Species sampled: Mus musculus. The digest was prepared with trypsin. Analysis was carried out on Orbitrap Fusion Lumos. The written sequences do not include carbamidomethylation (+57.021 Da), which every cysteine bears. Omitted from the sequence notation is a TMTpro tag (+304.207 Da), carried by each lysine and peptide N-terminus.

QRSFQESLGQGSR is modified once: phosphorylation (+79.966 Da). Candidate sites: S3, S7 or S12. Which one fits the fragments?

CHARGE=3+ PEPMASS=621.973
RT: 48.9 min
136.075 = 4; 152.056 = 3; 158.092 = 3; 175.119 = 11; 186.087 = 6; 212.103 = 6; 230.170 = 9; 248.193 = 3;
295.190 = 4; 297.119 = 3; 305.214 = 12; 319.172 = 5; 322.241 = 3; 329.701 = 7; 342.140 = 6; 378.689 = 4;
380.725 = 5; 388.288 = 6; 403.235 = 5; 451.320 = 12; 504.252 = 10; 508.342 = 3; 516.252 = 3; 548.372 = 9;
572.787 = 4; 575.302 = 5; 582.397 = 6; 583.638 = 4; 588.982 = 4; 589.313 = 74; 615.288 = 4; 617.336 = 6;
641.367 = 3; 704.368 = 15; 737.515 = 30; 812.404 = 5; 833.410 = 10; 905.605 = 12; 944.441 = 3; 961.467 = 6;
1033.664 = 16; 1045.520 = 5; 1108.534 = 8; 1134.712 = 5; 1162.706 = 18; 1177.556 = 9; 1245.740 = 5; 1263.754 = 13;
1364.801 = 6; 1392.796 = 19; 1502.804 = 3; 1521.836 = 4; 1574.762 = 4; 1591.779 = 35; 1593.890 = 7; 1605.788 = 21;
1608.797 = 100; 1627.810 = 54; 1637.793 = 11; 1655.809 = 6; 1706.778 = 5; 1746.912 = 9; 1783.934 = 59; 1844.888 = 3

Assigned site S3: QRS(ph)FQESLGQGSR. A fit to y7+ at 704.368, y8+ at 833.410 and y10+ at 1108.534 is obtained with S3 and not with S7. The ion evidence from y5+ at 504.252, y7+ at 704.368 and y8+ at 833.410 matches a modified S3 and not a modification on S12.

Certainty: high, 99%
Fragment ions:
mz,ion
175.119,y1+
319.172,y3+
504.252,y5+
617.336,y6+
704.368,y7+
833.410,y8+
961.467,y9+
1108.534,y10+
295.190,b2++
378.689,b3++
516.252,b5++
158.092,y1-NH3+
944.441,y9-NH3+
1177.556,y11-H3PO4+
329.701,b3-H3PO4++
403.235,b4-H3PO4++
575.302,b7-H3PO4++
615.288,b7-H2O++
589.313,precursor-H3PO4+++
305.214,cleaved tag